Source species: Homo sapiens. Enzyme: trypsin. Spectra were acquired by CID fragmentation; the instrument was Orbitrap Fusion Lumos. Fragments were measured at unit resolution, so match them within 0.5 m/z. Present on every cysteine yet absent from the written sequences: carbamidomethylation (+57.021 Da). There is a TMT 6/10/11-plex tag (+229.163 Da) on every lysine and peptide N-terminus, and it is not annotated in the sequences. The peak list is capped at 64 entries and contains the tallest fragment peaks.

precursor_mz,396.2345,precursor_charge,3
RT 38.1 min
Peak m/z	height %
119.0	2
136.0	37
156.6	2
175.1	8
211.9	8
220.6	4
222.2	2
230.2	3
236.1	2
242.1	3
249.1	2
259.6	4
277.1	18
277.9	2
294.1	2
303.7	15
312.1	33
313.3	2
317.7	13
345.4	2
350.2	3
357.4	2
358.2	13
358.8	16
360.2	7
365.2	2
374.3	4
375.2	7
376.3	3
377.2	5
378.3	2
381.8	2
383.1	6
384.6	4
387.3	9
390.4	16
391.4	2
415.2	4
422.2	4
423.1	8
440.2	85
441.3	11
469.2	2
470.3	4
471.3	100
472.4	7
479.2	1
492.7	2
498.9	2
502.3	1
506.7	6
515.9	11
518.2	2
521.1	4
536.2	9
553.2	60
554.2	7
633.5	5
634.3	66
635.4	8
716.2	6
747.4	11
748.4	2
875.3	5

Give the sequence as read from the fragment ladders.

Given a precursor m/z of 396.2345 and a charge of 3+, the neutral mass equals 1185.682 Da.

y ladder, read from the C-terminal end, beginning with water plus a proton (19.018):
y1 175.1: +156.1 = R
y2 312.1: +137.0 = H
y3 440.2: +128.1 = Q
y4 553.2: +113.0 = L/I
y5 716.2: +163.0 = Y
Subtract the last y ion from the whole peptide (MH+): 470.5 = tentatively L/I + Q, after taking off the terminal +229.16, order unknown

From the N-terminus, the b series, with one proton (1.007) as its origin:
b1 358.2: +357.2 = Q with the terminal +229.16
b2 471.3: +113.1 = L/I
b3 634.3: +163.0 = Y
b4 747.4: +113.1 = L/I
Final b -> MH+ less water: 421.3 = a gap, left open

The peptide comes out as QLYLQHR, calculated mass 1185.682 Da. Telling L from I takes more than these masses.

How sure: near certain
Ions assigned:
136.0	imm(Y)
175.1	y1
220.6	y3++
277.1	y4++
312.1	y2
317.7	b3++
358.2	b1
358.8	y5++
374.3	b4++
390.4	parent-H2O+++
415.2	y6++
422.2	y3-H2O
423.1	y3-NH3
440.2	y3
441.3	y3 M+1
471.3	b2
472.4	b2 M+1
506.7	b6++
553.2	y4
554.2	y4 M+1
634.3	b3
635.4	b3 M+1
716.2	y5
747.4	b4
748.4	b4 M+1